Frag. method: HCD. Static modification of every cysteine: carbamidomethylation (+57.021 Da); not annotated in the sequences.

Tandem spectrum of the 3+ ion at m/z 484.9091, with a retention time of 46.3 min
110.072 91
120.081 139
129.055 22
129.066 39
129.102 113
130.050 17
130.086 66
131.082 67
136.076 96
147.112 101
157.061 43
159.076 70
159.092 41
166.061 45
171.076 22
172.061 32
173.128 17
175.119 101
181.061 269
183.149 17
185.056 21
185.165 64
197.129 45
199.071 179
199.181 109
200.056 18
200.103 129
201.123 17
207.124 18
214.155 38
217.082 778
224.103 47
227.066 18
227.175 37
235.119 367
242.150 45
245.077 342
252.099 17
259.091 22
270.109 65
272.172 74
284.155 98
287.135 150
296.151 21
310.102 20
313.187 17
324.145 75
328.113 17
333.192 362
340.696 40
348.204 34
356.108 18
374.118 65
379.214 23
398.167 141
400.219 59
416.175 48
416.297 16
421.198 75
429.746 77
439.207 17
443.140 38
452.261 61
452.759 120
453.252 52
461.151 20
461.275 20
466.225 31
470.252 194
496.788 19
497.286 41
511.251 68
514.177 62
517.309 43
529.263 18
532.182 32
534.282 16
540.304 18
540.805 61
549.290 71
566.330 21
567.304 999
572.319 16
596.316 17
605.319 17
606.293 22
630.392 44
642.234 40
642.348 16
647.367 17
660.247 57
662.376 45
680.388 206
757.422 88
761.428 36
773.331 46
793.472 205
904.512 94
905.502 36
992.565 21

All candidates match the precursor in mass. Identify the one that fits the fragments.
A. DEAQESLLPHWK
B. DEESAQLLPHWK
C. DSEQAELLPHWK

Option B: DEESAQLLPHWK. Count the b and y ions that match: 11 for A, 16 for B and 11 for C.

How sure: 99%
Interpreted peaks: 147.112 y1 +K | 333.192 y2 +W | 470.252 y3 +H | 567.304 y4 +P | 284.155 y4++ | 680.388 y5 +L | 340.696 y5++ | 793.472 y6 +L | 992.565 y8 +AQ | 496.788 y8++ | 540.304 y9++ +S | 245.077 b2 +DE | 374.118 b3 +E | 461.151 b4 +S | 660.247 b6 +AQ | 773.331 b7 +L | 129.102 y1-H2O | 130.086 y1-NH3 | 549.290 y4-H2O | 452.759 y7-NH3++ | 596.316 y10-NH3++ | 227.066 b2-H2O | 356.108 b3-H2O | 443.140 b4-H2O | 514.177 b5-H2O | 642.234 b6-H2O | 217.082 a2 | 131.082 internal SA-CO | 159.076 internal SA | 199.181 internal LL-CO | 200.103 internal AQ | 207.124 internal PH-CO | 214.155 internal QL-CO | 227.175 internal LL | 235.119 internal PH | 242.150 internal QL | 259.091 internal EE | 287.135 internal SAQ | 296.151 internal HW-CO | 313.187 internal AQL | 324.145 internal HW | 348.204 internal LPH | 400.219 internal SAQL | 416.175 internal ESAQ | 421.198 internal PHW | 534.282 internal LPHW | 110.072 imm(H) | 159.092 imm(W)